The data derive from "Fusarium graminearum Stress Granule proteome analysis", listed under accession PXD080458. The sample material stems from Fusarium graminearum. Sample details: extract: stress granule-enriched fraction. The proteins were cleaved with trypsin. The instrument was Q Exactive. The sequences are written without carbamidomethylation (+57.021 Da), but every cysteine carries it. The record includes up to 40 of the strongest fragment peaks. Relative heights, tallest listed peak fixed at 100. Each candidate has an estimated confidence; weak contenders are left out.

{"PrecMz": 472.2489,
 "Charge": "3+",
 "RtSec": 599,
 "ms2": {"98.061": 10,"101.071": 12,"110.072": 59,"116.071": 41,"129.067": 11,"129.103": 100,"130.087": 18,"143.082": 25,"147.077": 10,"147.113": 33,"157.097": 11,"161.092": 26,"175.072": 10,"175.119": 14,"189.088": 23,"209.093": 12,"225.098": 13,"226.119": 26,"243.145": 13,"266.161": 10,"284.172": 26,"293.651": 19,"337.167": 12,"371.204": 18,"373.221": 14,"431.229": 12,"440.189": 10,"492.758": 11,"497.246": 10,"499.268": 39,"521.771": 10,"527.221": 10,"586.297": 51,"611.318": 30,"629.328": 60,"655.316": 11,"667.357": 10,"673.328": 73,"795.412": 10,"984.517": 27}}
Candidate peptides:
#1 STNKPTISSGASHK (0.99)
Modified residues: none | Calculated monoisotopic mass: 1413.7212 Da | Explained intensity: 77% | From protein: Extradiol ring-cleavage dioxygenase class III enzyme subunit B domain-containing protein (FUG_LOCUS477664, A0A2H3HS45) | Residues: 59-72 | Taxon: Gibberella zeae | Neutral mass: 1413.725 Da | Peptide ends: one end was not made by the enzyme | Order not fixed by the main ion series: S1-T2, N3-K4, P5-T6, G10-A11
Peak assignments:
129.10 y1-H2O+
673.33 y7+
629.33 b6+
110.07 imm. H
586.30 y6+
499.27 y5+
147.11 y1+
611.32 b6-H2O+
984.52 y10+
284.17 y2+
161.09 a2+
189.09 b2+
293.65 y6++
130.09 y1-NH3+
371.20 y3+
243.15 int. NK
225.10 int. SH
101.07 int. GA-CO
431.23 b4+
337.17 y7++
655.32 y7-H2O+
492.76 y10++
129.07 int. GA
175.07 int. SS
266.16 y2-H2O+
147.08 int. SS-CO